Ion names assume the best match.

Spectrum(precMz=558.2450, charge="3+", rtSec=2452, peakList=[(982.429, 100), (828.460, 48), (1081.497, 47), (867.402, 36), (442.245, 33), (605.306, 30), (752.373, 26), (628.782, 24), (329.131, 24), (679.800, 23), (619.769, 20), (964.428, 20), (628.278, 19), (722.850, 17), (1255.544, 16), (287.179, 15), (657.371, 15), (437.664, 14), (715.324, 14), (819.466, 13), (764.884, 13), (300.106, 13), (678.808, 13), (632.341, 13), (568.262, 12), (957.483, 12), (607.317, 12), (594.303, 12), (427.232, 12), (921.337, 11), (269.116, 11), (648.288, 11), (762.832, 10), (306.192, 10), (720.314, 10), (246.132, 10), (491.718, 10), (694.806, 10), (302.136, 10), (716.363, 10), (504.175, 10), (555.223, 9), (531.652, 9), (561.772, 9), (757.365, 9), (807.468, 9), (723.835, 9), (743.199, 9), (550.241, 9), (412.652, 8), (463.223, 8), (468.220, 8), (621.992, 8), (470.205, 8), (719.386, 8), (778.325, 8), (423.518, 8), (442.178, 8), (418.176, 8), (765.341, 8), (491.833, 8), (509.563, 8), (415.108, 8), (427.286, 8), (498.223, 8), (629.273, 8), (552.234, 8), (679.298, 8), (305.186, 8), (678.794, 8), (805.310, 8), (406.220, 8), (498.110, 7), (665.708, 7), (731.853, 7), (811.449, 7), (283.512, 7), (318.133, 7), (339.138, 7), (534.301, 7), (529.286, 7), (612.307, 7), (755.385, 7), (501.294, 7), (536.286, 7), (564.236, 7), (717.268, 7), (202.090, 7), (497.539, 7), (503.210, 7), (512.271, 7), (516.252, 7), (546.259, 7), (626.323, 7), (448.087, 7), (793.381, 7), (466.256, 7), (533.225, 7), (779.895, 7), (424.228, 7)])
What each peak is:
m/z 305.186: y3 +GTK
m/z 442.245: y4 +H
m/z 605.306: y5 +Y
m/z 752.373: y6 +F
m/z 867.402: y7 +D
m/z 982.429: y8 +D
m/z 491.718: y8++
m/z 1081.497: y9 +V
m/z 1255.544: y10 +C[Propionamide]
m/z 628.278: y10++
m/z 678.794: y11++ +T
m/z 418.176: b4
m/z 424.228: y4-H2O
m/z 762.832: y13-NH3++
m/z 552.234: p-H2O+++
m/z 504.175: internal-C[Propionamide]VDD
m/z 628.782: y10++ isotope
m/z 679.298: y11++ isotope
ID: MNATC[Propionamide]VDDFYHGTK [0.99]
Chemical formula: C71H105N19O24S2
Calculated mass: 1671.7021 Da
Precursor mass error: +6.6 ppm
Source protein: Dihydropyrimidinase-related protein 5 (DPYSL5, Q9BPU6)
Position in protein: 74-87
Measured neutral mass: 1671.713 Da
Specificity: one end was not made by the enzyme
Residues whose order the peaks leave open: M1-A3, G12-K14

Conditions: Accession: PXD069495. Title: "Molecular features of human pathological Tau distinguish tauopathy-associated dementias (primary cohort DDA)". The analysed material came from Homo sapiens. Sample conditions: material: cerebral cortex; clinical group: Alzheimer disease; extract: sarkosyl-insoluble fraction. Enzyme used for proteolysis: trypsin. Mass spectrometer: timsTOF Pro.